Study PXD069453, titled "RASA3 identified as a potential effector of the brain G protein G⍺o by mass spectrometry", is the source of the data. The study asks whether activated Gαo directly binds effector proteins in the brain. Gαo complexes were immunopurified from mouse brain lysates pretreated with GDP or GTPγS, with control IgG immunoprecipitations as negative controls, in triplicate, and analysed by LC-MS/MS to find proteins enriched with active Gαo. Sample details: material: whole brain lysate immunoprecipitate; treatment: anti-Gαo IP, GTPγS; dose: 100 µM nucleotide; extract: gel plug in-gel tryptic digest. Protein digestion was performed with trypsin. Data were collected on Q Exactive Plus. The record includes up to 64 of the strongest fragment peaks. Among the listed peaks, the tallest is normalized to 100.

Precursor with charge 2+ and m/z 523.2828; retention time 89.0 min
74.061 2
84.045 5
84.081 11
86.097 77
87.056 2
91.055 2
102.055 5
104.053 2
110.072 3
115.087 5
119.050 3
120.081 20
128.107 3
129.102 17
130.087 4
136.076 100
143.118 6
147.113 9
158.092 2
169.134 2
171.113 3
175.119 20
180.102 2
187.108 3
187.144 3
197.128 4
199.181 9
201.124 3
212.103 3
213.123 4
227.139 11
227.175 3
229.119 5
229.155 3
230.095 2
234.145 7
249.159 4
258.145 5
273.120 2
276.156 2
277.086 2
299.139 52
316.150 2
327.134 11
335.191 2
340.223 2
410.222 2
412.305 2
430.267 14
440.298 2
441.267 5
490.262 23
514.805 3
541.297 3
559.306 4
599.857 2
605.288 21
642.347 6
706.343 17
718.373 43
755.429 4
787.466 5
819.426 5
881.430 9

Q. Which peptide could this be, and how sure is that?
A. (+42.01)-ALIM(+15.99)EPVSK, probability 0.99

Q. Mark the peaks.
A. 147.113 = y1 +K, 234.145 = y2 +S, 430.267 = y4 +PV, 559.306 = y5 +E, 706.343 = y6 +M(+15.99), 819.426 = y7 +I, 410.222 = y7^2, 227.139 = b2 +(+42.01)-AL, 340.223 = b3 +I, 129.102 = y1-H2O, 130.087 = y1-NH3, 541.297 = y5-H2O, 642.347 = y6-CH4SO, 755.429 = y7-CH4SO, 84.045 = Imm-E-H2O, 84.081 = Imm-K-NH3, 86.097 = Imm-L/I, 102.055 = Imm-E, 104.053 = Imm-M

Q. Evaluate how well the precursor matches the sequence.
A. That is an error of -1.4 ppm, since the calculated m/z is 523.2835.